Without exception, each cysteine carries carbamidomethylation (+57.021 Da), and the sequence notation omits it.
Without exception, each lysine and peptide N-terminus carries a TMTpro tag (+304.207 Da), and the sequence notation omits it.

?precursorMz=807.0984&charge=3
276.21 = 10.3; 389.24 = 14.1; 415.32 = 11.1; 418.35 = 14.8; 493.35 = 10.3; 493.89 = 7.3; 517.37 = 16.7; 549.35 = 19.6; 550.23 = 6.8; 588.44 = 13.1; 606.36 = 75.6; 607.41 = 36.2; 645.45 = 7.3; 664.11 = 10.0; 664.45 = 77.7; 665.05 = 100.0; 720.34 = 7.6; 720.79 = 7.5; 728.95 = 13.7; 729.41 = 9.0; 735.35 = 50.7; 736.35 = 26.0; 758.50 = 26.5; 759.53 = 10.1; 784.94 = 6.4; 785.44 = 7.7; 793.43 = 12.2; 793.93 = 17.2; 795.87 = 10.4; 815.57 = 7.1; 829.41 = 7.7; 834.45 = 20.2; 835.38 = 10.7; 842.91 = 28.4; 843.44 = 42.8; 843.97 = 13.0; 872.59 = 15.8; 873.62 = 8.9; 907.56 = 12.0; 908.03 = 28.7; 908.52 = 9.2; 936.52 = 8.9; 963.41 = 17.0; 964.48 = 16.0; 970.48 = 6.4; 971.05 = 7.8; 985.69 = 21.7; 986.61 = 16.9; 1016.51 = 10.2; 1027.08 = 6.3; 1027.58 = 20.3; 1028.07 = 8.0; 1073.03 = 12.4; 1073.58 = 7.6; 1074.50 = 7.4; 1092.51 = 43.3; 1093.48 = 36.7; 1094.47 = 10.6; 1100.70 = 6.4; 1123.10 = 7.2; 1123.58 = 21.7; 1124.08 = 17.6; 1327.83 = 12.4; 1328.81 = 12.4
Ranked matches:
* IVAGLGGIDNIEEVEGCITR, 0.80
* IVAGLGGLDNIEEVEGCITR, 0.15
Annotation for the leading candidate:
m/z 664.45: b(11) 2+
m/z 606.36: y(5)
m/z 735.35: y(6)
m/z 1092.51: y(9)
m/z 843.44: b(14) 2+
m/z 1093.48: y(9) iso1
m/z 607.41: y(5) iso1
m/z 758.50: b(5)
m/z 736.35: y(6) iso1
m/z 985.69: b(8)
m/z 1123.58: b(19) 2+
m/z 834.45: y(7)
m/z 549.35: y(4)
m/z 963.41: y(8)
m/z 986.61: b(8) iso1
m/z 517.37: b(2)
m/z 872.59: b(7)
m/z 418.35: b(1)
m/z 389.24: y(3)
m/z 728.95: b(12) 2+
m/z 588.44: b(3)
m/z 1328.81: b(11) iso1
m/z 1073.03: b(18) 2+
m/z 1327.83: b(11)
m/z 793.43: b(13) 2+
m/z 907.56: b(15) 2+ or y(17)-H2O 2+
m/z 835.38: y(7) iso1
m/z 276.21: y(2)
m/z 1016.51: b(17) 2+
m/z 759.53: b(5) iso1
m/z 873.62: b(7) iso1
m/z 645.45: b(4)
m/z 815.57: b(6)
m/z 550.23: y(4) iso1
m/z 1100.70: b(9)

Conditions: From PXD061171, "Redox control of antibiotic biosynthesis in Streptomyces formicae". This sample is of Streptomyces formicae origin. The sample: material: whole-cell biomass; medium: SFM agar; time: 5 days growth. The proteins underwent trypsin digestion. Setup: Orbitrap Eclipse, CID. Low-resolution MS/MS; allow 0.5 m/z on fragment masses.